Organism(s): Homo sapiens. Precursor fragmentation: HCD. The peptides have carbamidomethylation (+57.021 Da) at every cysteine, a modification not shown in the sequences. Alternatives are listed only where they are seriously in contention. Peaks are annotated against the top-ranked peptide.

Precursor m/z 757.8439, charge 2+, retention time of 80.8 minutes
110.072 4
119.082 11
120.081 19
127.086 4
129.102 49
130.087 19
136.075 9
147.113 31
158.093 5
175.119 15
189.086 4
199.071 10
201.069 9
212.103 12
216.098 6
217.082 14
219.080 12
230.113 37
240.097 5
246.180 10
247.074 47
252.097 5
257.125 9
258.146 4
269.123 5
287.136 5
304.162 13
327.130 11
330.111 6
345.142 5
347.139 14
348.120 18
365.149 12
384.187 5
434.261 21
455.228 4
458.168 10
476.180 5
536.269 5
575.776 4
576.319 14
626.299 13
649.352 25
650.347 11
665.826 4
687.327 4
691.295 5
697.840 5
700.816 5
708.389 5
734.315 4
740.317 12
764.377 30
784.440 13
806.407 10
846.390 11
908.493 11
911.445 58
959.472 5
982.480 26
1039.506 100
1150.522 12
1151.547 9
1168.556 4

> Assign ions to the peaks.
147.113 y1, 246.180 y2, 434.261 y4, 649.352 y6, 764.377 y7, 911.445 y8, 982.480 y9, 1039.506 y10, 247.074 b2, 348.120 b3, 476.180 b4, 129.102 y1-18, 130.087 y1-17, 1150.522 y11-17, 575.776 y11-17^2+, 626.299 y12-17^2+, 330.111 b3-18, 458.168 b4-18, 219.080 a2, 189.086 internal-ST, 199.071 internal-DT-18, 212.103 internal-TQ-18, 216.098 internal-SQ, 217.082 internal-DT, 230.113 internal-TQ, 257.125 internal-QGA, 269.123 internal-TQG-18, 287.136 internal-TQG, 327.130 internal-DTQ-18, 345.142 internal-DTQ, 120.081 immonium F

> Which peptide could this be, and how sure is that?
MDTQGAFDSQSTVK
Chance of being right: 0.99

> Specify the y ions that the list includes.
y1, y2, y4, y6, y7, y8, y9 and y10.